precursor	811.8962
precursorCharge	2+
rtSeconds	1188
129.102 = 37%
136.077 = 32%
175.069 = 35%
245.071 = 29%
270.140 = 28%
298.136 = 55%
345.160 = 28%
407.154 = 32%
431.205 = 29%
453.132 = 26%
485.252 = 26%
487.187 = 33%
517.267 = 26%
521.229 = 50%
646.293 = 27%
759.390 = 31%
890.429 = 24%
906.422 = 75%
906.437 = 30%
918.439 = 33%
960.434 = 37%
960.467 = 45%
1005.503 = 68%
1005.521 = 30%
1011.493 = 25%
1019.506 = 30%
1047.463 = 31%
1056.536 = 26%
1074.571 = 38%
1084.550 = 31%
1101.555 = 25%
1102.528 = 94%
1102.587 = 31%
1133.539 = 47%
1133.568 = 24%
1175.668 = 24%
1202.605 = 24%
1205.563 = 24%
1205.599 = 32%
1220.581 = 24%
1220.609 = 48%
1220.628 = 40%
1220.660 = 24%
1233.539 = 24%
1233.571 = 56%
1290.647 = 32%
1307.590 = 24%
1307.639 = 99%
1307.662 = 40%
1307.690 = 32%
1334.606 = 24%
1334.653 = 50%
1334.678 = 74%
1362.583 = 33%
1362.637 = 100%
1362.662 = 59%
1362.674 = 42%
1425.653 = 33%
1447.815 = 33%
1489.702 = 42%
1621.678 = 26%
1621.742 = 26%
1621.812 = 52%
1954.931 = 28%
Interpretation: DSLSSQVRTQMELE
Confidence: 99%
Formula: C65H111N19O27S
Precursor mass error: +9.9 ppm
Matched intensity: 28%
Cleavages seen: 8 of 13
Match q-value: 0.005
Protein: Integral membrane protein 2C (ITM2C, Q9NQX7)
Position in protein: 102-115
Stretches of unproven order: D1-L3, R8-Q10, L13-E14
Ion assignments: a2 (175.069) | b3-H2O (298.136) | y4 (521.229) | y7 (906.437) | y8 (1005.503) | b10-H2O (1084.550) | y9 (1133.568) | y10-H2O (1202.605) | a11 (1205.599) | y10 (1220.581) | b11 (1233.571) | y11 (1307.639) | a12 (1334.653) | b12 (1362.637)

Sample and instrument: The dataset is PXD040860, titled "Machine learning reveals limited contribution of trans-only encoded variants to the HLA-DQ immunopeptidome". Biological source: Homo sapiens. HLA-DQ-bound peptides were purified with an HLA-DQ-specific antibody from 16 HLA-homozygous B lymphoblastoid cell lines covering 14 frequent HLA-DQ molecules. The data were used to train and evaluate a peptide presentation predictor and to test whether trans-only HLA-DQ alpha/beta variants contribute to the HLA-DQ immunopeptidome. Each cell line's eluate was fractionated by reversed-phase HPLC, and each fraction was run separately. Conditions of this sample: run type: fraction series; strain: IHW09013; material: HLA-homozygous B lymphoblastoid cells; medium: RPMI with 15% fetal bovine serum and sodium pyruvate; extract: HLA-DQ-bound peptides (SPVL3 antibody affinity eluate); fraction: RP-HPLC fraction 20. Sample preparation did not include digestion with a protease. Instrument for these spectra: TripleTOF 5600.